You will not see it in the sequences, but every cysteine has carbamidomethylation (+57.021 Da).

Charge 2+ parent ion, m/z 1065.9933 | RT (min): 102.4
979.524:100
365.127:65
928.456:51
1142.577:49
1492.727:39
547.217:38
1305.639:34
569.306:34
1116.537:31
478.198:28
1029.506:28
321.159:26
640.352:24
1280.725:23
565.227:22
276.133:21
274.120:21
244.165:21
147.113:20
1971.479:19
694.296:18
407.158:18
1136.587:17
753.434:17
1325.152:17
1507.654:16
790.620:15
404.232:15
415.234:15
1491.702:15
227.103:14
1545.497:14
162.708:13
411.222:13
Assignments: y1 +K (147.113); y4 +FQF (569.306); y5 +A (640.352); y6 +L (753.434); y8 +PE (979.524); y9 +Y (1142.577); y10 +Y (1305.639); y11 +W (1491.702); b3 +FGC (365.127); internal PELA (411.222)
Suggested sequence: FGCFQWYYPELAFQFK, 0.99
Mods: only the fixed ones
Formula: C107H135N21O24S
Monoisotopic mass: 2129.9710 Da
Error: +0.5 ppm
Intensity explained: 41%
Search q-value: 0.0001

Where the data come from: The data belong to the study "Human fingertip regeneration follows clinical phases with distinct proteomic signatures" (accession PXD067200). This one is from Homo sapiens. Conditions of this sample: material: wound fluid; clinical group: fingertip amputation wound; treatment: silicone finger cap. Digestion was done with trypsin. The measurements were made on Q Exactive HF.